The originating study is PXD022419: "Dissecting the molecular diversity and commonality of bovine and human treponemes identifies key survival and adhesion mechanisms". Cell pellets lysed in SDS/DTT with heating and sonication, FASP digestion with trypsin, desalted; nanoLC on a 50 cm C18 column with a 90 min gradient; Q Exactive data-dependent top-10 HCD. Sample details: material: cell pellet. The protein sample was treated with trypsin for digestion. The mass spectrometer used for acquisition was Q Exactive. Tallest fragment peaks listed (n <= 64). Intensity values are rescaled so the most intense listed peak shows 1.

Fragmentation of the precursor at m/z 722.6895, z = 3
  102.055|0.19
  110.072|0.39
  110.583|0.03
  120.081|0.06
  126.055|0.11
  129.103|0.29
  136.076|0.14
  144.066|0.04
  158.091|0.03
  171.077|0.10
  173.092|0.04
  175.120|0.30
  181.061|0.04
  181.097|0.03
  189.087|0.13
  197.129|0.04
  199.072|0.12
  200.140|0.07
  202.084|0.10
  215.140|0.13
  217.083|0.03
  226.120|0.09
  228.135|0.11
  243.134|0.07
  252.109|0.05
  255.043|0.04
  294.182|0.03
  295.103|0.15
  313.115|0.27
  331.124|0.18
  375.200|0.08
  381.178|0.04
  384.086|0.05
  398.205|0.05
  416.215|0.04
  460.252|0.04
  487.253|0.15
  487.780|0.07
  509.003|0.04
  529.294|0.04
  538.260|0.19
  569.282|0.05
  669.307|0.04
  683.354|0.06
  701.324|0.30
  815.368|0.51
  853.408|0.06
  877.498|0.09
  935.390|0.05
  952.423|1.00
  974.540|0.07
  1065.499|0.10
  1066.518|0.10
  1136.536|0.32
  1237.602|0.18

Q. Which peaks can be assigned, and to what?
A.
| m/z | ion |
|---|---|
| 102.055 | a1+ |
| 110.072 | imm. H |
| 136.076 | imm. Y |
| 158.091 | y1-NH3+ |
| 173.092 | internal-TA |
| 175.120 | y1+ |
| 189.087 | a2+ |
| 199.072 | b2-H2O+ |
| 200.140 | internal-NL-CO |
| 202.084 | internal-SN |
| 215.140 | internal-LE-CO |
| 217.083 | b2+ |
| 228.135 | internal-NL |
| 243.134 | internal-LE |
| 252.109 | internal-HN |
| 313.115 | b3-H2O+ |
| 331.124 | b3+ |
| 375.200 | y3+ |
| 416.215 | internal-DKTA |
| 538.260 | y4+ |
| 669.307 | b6-NH3+ |
| 683.354 | y11++ |
| 701.324 | y5+ |
| 815.368 | y6+ |
| 853.408 | y14-NH3++ |
| 935.390 | y7-NH3+ |
| 952.423 | y7+ |
| 1065.499 | y8+ |
| 1136.536 | y9+ |
| 1237.602 | y10+ |

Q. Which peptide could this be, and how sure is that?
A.
1. ESNLEIDKTAIHNYYAER (confidence 99%)

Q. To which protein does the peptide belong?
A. Outer membrane protein assembly factor BamA (yaeT, A0A0B7GPX9, Treponema phagedenis), residues 221 to 238; the same sequence is also encoded elsewhere (other genes: 1).

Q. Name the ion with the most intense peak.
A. m/z 952.423: y7+, the last 7 residues (HNYYAER), charge 1+.

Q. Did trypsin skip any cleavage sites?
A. Cleavage did not occur after K8; the total is 1.